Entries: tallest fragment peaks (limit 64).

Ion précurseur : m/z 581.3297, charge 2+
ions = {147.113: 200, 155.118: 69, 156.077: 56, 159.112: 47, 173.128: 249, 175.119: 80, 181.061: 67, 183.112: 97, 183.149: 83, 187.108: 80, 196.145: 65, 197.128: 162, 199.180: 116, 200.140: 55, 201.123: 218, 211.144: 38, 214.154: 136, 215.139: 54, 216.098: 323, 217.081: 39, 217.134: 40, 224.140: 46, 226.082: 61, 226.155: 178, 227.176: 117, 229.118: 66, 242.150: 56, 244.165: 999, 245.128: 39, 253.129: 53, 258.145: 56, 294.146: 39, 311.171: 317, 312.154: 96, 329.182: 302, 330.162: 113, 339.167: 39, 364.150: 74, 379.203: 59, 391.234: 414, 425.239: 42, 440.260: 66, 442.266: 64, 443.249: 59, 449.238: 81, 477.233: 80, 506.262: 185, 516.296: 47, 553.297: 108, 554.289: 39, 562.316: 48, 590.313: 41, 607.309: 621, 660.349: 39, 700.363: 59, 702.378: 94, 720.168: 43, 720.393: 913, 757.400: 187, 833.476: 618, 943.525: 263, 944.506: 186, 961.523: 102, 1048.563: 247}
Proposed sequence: LSQILTDFPK 99%
Cleavages seen: 9 of 9; Protein match: GTP-binding protein 4 (GTPBP4, Q9BZE4); Taxon: Homo sapiens; Order taken from the database: none
Marked peaks: y1 at 147.113, y2 at 244.165, y3 at 391.234, y4 at 506.262, y5 at 607.309, y6 at 720.393, y7 at 833.476, y9 at 1048.563, b2 at 201.123, b3 at 329.182, b4 at 442.266, y2-H2O at 226.155, y6-H2O at 702.378, y8-H2O at 943.525, y8-NH3 at 944.506, b2-H2O at 183.112, b3-H2O at 311.171, b3-NH3 at 312.154, b4-NH3 at 425.239, a2 at 173.128, int(LT-H2O) at 197.128, int(IL-CO) at 199.180, int(QI-CO) at 214.154, int(LT) at 215.139, int(SQ) at 216.098, int(TD) at 217.081, int(FP-CO) at 217.134, int(IL) at 227.176, int(QI) at 242.150, int(FP) at 245.128, int(TDF) at 364.150, int(ILTD) at 443.249, int(LTDF) at 477.233

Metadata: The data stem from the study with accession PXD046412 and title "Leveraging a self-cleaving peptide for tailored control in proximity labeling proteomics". Species sampled: Homo sapiens. Sample conditions: material: cells; extract: streptavidin pull-down of biotinylated proteins. Proteolytic enzyme: trypsin. The instrument used was Q Exactive HF. Peaks come from MaxQuant's processed lists, in which most multiply charged fragments are given as 1+.